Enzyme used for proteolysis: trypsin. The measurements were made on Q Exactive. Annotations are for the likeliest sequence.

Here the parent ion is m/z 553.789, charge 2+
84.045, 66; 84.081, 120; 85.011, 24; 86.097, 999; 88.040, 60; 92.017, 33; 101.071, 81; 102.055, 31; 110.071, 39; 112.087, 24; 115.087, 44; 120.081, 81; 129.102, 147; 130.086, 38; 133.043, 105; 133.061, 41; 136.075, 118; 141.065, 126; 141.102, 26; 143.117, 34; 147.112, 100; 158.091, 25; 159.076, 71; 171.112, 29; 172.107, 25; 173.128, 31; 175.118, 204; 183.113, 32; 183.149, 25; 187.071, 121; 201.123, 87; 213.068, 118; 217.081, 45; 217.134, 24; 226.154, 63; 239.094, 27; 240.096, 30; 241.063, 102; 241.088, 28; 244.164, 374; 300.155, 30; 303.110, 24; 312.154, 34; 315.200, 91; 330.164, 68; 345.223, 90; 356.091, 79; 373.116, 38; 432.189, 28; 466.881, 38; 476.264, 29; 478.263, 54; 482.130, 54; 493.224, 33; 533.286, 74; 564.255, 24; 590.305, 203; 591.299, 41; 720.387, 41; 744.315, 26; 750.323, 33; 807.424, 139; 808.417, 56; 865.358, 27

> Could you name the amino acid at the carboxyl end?
Lysine (K)

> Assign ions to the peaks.
m/z 84.045: imm E-H2O
m/z 84.081: imm K-NH3
m/z 86.097: imm L/I
m/z 88.040: imm D
m/z 102.055: imm E
m/z 129.102: y1-H2O
m/z 130.086: y1-NH3
m/z 136.075: imm Y
m/z 147.112: y1
m/z 159.076: a2
m/z 173.128: internal-LS-CO
m/z 183.113: internal-LS-H2O
m/z 187.071: b2
m/z 201.123: internal-LS
m/z 217.081: internal-SE
m/z 226.154: y2-H2O
m/z 244.164: y2
m/z 300.155: b3
m/z 312.154: internal-LSE-H2O
m/z 315.200: y3
m/z 330.164: internal-LSE
m/z 478.263: y4
m/z 493.224: internal-SEIY
m/z 720.387: y6
m/z 807.424: y7

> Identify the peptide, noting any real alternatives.
  ADLSEIYAPK	confident, 99%

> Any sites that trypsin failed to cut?
The peptide contains none.

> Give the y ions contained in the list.
y1, y2, y3, y4, y6 and y7.

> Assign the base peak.
The signal at m/z 86.097 is annotated imm L/I: the immonium ion of leucine or isoleucine.

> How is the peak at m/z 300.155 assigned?
That peak, m/z 300.155, is b3: the first 3 residues (ADL), charge 1+.